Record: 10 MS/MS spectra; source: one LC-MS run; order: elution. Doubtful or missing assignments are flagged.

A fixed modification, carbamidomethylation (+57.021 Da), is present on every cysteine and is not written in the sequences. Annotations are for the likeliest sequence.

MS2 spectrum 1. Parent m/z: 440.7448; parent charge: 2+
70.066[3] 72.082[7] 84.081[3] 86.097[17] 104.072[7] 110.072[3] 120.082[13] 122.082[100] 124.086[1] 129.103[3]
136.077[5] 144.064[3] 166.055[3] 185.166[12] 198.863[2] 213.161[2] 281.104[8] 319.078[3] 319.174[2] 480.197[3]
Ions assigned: nothing assigned
Peptide candidates: unknown

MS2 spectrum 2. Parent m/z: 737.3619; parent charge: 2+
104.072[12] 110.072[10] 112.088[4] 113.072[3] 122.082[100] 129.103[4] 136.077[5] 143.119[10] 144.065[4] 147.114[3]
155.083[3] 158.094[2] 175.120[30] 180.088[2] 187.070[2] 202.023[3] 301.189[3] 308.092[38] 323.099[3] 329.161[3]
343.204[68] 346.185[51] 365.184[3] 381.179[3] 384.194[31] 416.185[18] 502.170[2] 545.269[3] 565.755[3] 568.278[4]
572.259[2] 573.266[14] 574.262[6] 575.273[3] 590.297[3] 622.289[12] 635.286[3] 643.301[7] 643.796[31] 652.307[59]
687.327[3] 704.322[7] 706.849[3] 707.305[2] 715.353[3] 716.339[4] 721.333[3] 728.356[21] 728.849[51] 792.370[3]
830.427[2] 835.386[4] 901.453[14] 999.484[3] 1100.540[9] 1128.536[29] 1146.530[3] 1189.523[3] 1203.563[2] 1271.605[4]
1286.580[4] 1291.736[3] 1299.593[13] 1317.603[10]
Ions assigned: nothing assigned
Peptide candidates: no confident match

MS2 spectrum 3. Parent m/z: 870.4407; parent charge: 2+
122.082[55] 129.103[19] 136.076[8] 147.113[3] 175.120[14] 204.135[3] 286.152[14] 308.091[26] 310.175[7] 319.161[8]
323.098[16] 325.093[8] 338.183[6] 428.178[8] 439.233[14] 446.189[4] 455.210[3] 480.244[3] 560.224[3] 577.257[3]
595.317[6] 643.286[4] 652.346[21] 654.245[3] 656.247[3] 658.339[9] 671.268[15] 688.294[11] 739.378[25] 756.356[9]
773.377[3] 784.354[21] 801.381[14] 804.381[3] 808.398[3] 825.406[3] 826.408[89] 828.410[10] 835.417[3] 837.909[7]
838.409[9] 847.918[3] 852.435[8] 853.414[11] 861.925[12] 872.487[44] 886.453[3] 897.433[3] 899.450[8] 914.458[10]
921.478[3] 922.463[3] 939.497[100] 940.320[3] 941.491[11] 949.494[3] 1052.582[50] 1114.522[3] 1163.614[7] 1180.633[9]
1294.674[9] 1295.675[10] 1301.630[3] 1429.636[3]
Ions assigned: nothing assigned
Peptide candidates: unidentified

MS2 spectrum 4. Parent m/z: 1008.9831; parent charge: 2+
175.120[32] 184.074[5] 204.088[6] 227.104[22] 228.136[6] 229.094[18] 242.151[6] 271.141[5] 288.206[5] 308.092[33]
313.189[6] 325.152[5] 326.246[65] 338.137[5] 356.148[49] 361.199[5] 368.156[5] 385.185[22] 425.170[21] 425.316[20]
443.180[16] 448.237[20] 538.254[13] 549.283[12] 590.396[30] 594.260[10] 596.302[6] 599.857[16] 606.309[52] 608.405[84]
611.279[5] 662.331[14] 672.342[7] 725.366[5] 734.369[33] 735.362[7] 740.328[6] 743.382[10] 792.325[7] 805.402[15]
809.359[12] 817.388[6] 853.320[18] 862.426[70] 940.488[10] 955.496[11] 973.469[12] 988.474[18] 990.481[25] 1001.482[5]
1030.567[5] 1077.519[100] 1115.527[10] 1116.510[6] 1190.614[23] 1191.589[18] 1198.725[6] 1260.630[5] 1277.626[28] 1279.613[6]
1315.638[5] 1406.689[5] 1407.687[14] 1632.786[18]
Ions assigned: nothing assigned
Peptide candidates: none found

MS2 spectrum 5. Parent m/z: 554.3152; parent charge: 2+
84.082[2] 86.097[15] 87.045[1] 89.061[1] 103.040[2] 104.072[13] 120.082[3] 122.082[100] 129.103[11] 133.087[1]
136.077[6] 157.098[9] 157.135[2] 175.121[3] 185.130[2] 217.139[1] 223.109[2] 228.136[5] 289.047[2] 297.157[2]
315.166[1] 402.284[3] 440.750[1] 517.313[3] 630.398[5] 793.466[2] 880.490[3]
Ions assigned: nothing assigned
Peptide candidates: unidentified

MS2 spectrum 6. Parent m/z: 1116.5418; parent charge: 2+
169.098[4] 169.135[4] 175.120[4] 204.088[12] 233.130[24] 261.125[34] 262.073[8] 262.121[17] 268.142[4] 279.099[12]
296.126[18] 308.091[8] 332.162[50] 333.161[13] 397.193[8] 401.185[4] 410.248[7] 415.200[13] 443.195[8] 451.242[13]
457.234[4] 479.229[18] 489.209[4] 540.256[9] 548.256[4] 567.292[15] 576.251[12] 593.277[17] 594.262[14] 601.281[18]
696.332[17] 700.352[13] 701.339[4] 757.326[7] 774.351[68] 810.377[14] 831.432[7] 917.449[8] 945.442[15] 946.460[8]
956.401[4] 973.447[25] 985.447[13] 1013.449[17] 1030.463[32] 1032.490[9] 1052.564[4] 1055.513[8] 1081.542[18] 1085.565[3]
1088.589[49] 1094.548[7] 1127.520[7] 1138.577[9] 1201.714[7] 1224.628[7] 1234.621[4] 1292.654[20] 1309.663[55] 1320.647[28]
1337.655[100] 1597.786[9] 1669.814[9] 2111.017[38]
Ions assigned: nothing assigned
Peptide candidates: none found

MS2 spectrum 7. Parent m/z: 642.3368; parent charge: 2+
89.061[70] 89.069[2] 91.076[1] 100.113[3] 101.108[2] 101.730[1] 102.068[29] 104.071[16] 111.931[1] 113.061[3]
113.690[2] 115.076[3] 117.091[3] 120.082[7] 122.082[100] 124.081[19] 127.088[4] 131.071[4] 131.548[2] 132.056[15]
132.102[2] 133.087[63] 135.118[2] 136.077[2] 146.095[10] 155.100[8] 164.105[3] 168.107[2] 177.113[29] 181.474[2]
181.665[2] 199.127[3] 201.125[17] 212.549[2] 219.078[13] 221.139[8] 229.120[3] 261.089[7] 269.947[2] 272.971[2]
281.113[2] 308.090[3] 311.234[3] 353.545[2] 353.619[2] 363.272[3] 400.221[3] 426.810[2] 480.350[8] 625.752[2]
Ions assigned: nothing assigned
Peptide candidates: unidentified

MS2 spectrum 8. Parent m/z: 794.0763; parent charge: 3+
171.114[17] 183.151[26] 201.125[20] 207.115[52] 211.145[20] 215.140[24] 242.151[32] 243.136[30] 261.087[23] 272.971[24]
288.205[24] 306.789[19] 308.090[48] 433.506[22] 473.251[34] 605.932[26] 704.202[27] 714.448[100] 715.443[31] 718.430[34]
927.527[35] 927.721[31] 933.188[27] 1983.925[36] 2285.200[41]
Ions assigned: nothing assigned
Peptide candidates: no confident match

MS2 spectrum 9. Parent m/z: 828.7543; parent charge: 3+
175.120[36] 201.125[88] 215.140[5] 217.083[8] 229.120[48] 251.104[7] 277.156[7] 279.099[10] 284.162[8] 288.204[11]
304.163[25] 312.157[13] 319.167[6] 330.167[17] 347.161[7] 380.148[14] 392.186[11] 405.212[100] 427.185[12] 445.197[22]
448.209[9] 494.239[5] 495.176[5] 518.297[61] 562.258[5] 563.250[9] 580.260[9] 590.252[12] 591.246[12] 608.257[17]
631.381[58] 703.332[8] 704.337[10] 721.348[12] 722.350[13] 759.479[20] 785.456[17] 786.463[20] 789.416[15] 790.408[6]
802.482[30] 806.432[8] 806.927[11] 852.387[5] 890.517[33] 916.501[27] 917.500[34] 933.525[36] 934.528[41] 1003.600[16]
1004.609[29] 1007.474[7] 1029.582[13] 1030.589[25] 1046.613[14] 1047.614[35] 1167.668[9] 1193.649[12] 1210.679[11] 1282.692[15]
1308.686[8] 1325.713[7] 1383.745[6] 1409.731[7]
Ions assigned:
* 175.120 = y1
* 288.204 = y2
* 591.246 = b5-H2O
* 704.337 = b6-H2O
* 789.416 = y7
Peptide candidates: {"TENTYLIPELCFLTGLTDDIR": "very low, 30%", "something else": "medium, 70%"}

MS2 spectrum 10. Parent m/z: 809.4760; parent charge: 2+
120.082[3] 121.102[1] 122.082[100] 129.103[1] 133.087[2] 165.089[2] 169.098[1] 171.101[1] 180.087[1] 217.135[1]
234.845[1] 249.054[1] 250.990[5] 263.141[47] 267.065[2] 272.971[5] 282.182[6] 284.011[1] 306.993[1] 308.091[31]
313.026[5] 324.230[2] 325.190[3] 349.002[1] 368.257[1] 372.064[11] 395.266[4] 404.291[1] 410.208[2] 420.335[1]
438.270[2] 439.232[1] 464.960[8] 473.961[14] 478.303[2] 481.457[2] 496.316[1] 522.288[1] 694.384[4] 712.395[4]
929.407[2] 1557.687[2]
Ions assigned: nothing assigned
Peptide candidates: no reliable match

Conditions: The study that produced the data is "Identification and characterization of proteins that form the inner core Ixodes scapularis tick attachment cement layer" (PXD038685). The study covers Ixodes scapularis and Oryctolagus cuniculus. The study identifies proteins forming the inner core layer of Ixodes scapularis attachment cement, aiming to find targets whose disruption would prevent tick feeding. Cement was isolated by laser-capture microdissection from cryosections of rabbit skin biopsies at sites where adult female ticks had been attached for 6 h or 24 h, and proteins were identified by LC-MS/MS, with unfed tick mouthparts used for comparison. Conditions of this sample: extract: urea protein extract, trypsin digest. Proteins were digested with trypsin. Tandem mass spectra were obtained on Q Exactive HF.